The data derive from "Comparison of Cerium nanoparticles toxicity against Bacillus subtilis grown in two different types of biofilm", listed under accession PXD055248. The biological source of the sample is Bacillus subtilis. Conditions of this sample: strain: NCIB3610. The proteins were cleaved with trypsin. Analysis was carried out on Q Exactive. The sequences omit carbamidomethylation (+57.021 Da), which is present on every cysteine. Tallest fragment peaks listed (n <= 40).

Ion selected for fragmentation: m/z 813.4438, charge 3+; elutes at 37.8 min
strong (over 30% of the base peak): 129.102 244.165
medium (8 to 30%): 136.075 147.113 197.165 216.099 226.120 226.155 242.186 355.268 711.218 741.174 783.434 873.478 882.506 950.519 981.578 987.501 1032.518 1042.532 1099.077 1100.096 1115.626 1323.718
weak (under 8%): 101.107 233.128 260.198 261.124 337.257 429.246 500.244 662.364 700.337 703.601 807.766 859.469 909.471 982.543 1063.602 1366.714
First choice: KLISSAN(+0.98)SANKPYIEVTYTIPK
ID confidence: 55%
Alternative assignments: KLISSANSAN(+0.98)KPYIEVTYTIPK (prob. 30%); other (prob. 15%)
The peaks do not settle the modification site.
Protein: tRNA nuclease WapA (wapA, Q07833)
Residues: 468-489
Observed mass: 2437.310 Da
Ions assigned (top candidate): 101.107 a(1), 129.102 y(1)-H2O, 136.075 imm. Y, 147.113 y(1), 226.155 y(2)-H2O, 233.128 PY-CO internal, 242.186 b(2), 244.165 y(2), 261.124 PY internal, 337.257 b(3)-H2O, 355.268 b(3), 662.364 y(11)²⁺, 783.434 y(13)²⁺, 807.766 precursor-NH3³⁺, 950.519 y(8), 987.501 b(10), 1042.532 y(19)²⁺, 1063.602 y(9), 1099.077 y(20)²⁺, 1323.718 y(11)